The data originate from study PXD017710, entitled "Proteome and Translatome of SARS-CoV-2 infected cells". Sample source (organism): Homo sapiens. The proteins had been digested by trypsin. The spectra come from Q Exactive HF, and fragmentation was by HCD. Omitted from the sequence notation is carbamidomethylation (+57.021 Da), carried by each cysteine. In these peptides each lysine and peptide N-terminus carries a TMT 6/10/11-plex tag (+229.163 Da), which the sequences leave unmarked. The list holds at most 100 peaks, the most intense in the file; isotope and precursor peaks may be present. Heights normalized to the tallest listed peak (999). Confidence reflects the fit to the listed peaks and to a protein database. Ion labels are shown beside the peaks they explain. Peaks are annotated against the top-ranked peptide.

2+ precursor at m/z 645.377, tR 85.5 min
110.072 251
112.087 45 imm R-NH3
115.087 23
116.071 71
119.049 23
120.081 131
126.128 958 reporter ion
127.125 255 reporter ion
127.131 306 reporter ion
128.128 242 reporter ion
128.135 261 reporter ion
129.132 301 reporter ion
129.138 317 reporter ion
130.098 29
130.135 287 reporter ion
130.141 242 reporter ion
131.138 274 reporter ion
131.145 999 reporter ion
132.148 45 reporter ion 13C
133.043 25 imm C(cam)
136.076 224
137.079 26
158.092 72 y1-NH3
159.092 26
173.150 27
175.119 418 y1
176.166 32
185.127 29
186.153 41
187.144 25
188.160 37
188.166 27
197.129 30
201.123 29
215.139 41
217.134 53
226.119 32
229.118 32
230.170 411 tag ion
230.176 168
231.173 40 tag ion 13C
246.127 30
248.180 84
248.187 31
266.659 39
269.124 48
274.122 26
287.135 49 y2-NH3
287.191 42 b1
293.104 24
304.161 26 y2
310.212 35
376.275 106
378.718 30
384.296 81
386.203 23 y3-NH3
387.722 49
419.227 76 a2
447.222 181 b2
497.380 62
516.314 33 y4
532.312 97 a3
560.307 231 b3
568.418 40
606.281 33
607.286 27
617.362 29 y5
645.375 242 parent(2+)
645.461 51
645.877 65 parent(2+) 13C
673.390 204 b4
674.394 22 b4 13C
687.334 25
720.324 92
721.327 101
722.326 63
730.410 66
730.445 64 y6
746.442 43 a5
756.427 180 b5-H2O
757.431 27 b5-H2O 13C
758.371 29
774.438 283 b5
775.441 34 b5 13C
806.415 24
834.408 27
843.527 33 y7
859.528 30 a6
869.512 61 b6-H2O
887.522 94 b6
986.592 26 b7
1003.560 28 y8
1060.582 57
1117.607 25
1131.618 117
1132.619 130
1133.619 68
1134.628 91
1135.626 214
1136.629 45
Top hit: GCILTLVER - confident
Modifications: only the fixed ones | Intensity explained: 70% | Order not fixed by the main ion series: none